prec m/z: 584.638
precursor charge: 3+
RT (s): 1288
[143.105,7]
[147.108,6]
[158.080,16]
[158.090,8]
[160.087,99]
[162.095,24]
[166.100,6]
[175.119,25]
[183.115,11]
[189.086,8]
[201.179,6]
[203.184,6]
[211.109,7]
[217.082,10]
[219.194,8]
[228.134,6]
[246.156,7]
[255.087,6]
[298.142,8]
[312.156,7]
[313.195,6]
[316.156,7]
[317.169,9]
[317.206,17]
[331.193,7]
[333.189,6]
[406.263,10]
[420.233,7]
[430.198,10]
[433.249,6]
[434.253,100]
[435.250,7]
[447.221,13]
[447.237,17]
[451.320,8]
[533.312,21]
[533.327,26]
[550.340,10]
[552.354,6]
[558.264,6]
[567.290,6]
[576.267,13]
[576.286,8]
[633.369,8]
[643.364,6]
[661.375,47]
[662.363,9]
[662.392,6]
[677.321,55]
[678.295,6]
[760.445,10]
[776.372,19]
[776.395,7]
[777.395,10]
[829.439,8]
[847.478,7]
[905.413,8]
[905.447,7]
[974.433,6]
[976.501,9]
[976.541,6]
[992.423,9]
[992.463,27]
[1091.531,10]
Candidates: {"[iTRAQ8plex]-EVQVSEVTENSAR": "very strong, 99%"}
Calculated monoisotopic mass: 1750.9004 Da | Bond coverage: 12 of 12 | Species: Mus musculus | Measured neutral mass: 1750.892 Da
Ions assigned: b1 434.25 | y6 677.32 | b3 661.38 | y9 992.46 | b2 533.33 | y1 175.12 | y4 447.24 | y5 576.27 | b4 760.45 | y4-NH3 430.20 | SE internal 217.08 | y10 1091.53 | a1 406.26 | y1-NH3 158.09 | SE-CO internal 189.09 | b5 847.48 | y7 776.40 | y8 905.45 | y2 246.16 | y3-NH3 316.16 | y3 333.19 | b3-H2O 643.36 | y5-H2O 558.26 | b6 976.54 | VQ internal 228.13

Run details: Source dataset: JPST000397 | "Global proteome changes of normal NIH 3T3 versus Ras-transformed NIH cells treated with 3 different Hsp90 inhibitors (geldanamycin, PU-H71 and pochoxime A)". Derived from Mus musculus. Digest: trypsin. MS used: TripleTOF 5600.